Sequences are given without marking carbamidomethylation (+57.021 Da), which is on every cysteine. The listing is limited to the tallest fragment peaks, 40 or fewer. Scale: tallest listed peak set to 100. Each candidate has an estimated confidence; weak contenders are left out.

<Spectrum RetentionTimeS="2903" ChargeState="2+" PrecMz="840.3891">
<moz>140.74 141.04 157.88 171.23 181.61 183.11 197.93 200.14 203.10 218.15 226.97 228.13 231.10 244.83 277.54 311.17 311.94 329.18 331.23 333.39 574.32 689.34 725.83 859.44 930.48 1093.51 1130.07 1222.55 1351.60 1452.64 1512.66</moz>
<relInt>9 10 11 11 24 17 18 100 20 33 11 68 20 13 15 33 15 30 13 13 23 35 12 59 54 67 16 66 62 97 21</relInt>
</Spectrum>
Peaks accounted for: 218.15 [y2 +AK], 331.23 [y3 +I], 574.32 [y5 +EN], 689.34 [y6 +D], 859.44 [y8 +GL], 930.48 [y9 +A], 1093.51 [y10 +M[Dioxidation]], 1222.55 [y11 +E], 1351.60 [y12 +E], 1452.64 [y13 +T], 228.13 [b2 +NL], 329.18 [b3 +T], 311.17 [b3-H2O], 200.14 [a2], 203.10 [internal-TE-CO], 231.10 [internal-TE]
Sequence: NLTEEM[Dioxidation]AGLDENIAK
P(correct): 90%
Other contenders: -
Modifications: dioxidation on M6
Molecular formula: C68H114N18O29S
Monoisotopic mass: 1678.7720 Da
Error: -5.0 ppm
Bond coverage: 10 of 14
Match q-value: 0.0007

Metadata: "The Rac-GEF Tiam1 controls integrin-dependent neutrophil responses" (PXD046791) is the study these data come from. Sample: Mus musculus. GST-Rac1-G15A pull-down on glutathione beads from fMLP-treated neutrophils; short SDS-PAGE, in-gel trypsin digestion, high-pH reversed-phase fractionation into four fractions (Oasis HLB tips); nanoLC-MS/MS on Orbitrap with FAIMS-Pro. The sample: material: neutrophils; treatment: fMLP; bait GST-Rac1-G15A; extract: GST-Rac1-G15A pull-down, high-pH reversed-phase fractions. The protease used was trypsin. Setup: Orbitrap Fusion Lumos, HCD.